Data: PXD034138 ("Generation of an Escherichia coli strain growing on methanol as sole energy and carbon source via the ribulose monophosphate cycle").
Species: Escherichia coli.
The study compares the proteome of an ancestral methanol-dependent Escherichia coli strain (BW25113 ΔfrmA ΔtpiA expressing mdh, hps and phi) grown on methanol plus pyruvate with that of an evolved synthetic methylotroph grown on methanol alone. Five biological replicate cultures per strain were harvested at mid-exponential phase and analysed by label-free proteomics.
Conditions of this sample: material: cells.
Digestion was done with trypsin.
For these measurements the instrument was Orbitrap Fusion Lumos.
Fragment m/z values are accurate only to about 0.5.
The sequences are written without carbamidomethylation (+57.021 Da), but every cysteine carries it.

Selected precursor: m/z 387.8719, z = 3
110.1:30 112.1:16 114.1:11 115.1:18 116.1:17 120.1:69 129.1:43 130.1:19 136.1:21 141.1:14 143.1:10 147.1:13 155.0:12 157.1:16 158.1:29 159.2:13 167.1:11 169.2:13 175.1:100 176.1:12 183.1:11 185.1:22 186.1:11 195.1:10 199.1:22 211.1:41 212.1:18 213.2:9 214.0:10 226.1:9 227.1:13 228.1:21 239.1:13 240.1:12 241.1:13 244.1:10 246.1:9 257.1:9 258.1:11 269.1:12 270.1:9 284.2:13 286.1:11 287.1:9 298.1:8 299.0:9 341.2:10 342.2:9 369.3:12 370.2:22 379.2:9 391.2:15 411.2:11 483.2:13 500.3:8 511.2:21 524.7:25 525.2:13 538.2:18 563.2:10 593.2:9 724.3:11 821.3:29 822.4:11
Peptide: IARPGEFSER
Confidence in the match: 99%
Runners-up: -
Monoisotopic mass: 1160.5938 Da; Error: +0.0 ppm; Intensity explained: 32%; Backbone bonds with an ion: 7 of 9; From protein: tRNA modification GTPase MnmE (mnmE, Q8XB41); Protein's organism: Escherichia coli; Order not fixed by the main ion series: G5-E6, S8-E9
Labelled peaks: 175.1: y1 | 120.1: imm. F | 821.3: y7 | 524.7: y9++ | 185.1: b2 | 538.2: y4 | 157.1: a2 or y1-H2O | 391.2: y3 | 167.1: b2-H2O | 411.2: y7++ | 822.4: y7 isotope | 724.3: y6 | 341.2: b3